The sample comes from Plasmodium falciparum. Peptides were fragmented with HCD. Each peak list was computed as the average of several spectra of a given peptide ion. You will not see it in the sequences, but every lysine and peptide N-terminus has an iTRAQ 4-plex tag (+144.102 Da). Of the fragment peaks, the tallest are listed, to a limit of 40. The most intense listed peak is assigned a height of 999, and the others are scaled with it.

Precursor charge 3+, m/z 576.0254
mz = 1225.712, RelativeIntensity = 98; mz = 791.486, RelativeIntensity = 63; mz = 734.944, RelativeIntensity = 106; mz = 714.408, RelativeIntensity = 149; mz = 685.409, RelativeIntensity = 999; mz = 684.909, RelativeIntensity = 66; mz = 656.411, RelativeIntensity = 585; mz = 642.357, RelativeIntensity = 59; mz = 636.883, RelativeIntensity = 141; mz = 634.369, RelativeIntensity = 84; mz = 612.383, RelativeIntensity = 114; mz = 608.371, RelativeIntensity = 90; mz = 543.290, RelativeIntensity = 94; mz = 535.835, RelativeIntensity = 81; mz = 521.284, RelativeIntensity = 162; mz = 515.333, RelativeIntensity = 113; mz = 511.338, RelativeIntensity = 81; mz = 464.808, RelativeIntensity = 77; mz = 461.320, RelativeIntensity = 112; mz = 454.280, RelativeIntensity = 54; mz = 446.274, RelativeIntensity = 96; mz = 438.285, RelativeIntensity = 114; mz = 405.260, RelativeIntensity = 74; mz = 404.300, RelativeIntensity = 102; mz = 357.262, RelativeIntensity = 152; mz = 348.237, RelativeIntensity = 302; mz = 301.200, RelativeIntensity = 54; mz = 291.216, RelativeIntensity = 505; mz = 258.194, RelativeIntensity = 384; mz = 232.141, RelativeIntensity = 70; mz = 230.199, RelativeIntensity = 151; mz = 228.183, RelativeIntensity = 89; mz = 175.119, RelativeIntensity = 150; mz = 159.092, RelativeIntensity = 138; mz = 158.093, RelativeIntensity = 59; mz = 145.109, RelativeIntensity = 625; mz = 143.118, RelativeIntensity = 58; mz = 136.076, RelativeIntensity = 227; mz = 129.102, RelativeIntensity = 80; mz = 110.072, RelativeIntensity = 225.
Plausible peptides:
  LVPGWTKPITIGR | 99%
Elemental formula: C76[13C]6H136N20[15N]2O18; Explained intensity: 61%; Order taken from the database: P8-I9, T10-I11
Interpreted peaks:
ion	m/z
y(1)	175.119
y(2)	232.141
y(4)	446.274
y(6)	656.411
y(7)(2+)	464.808
y(8)(2+)	515.333
y(9)(2+)	608.371
y(10)(2+)	636.883
y(11)(2+)	685.409
y(12)(2+)	734.944
b(1)	258.194
b(2)	357.262
b(4)	511.338
b(7)(2+)	535.835
y(1)-NH3	158.093
a(1)	230.199
internal PGWTK	714.408
imm. W	159.092
intact tag	145.109